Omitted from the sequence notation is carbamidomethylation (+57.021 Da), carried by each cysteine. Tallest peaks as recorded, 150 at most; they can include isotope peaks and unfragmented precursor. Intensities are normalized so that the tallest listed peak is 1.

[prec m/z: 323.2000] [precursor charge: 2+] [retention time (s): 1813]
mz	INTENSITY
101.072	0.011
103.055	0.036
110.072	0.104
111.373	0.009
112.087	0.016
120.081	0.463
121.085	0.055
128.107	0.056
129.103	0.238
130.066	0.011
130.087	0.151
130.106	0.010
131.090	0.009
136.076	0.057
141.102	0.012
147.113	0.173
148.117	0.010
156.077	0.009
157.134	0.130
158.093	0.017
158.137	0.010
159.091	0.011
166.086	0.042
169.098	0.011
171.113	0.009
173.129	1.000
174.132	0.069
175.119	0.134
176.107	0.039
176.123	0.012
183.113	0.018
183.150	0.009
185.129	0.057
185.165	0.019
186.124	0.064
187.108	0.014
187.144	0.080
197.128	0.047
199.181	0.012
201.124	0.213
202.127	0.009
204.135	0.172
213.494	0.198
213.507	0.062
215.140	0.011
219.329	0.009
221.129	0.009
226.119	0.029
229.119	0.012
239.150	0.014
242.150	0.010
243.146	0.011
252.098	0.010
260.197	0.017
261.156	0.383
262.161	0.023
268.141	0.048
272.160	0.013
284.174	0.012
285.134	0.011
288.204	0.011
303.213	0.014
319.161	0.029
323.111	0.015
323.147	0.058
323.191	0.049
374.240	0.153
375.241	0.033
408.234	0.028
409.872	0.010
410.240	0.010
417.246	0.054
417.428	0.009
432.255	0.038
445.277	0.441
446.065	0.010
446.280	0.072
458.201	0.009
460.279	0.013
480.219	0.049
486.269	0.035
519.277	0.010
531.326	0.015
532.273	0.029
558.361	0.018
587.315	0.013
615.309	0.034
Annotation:
- 147.113: y1
- 204.135: y2
- 261.156: y3
- 374.240: y4
- 445.277: y5
- 558.361: y6
- 201.124: b2
- 272.160: b3
- 129.103: y1-H2O
- 130.087: y1-NH3
- 186.124: y2-H2O
- 187.108: y2-NH3
- 243.146: y3-H2O
- 183.113: b2-H2O
- 173.129: a2
- 157.134: internal-LA-CO
- 171.113: internal-LG
- 185.129: internal-LA
- 242.150: internal-ALG
- 130.106: y1-H2O isotope
- 131.090: y1-NH3 isotope
- 148.117: y1 isotope
- 158.137: internal-LA-CO isotope
- 174.132: a2 isotope
- 202.127: b2 isotope
- 262.161: y3 isotope
- 375.241: y4 isotope
- 446.280: y5 isotope
ID: SLALGGK
ID confidence: 0.99
Other contenders: none found
Mods: none; Chemical formula: C28H52N8O9; Calculated monoisotopic mass: 644.3857 Da; Error: -0.4 ppm; Cleavages seen: 6 of 6; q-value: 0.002; Precursor neutral mass: 644.385 Da; Order not shown by the fragments: none

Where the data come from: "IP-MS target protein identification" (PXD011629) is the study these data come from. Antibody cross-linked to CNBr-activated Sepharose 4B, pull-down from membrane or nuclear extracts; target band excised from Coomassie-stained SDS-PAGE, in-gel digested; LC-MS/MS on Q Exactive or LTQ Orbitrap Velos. Sample conditions: material: SDS-PAGE gel band of immunoprecipitate; treatment: immunoprecipitation with monoclonal antibody; extract: antibody pull-down, in-gel digest. Proteins were subjected to digestion with trypsin. Fragmentation was carried out by HCD.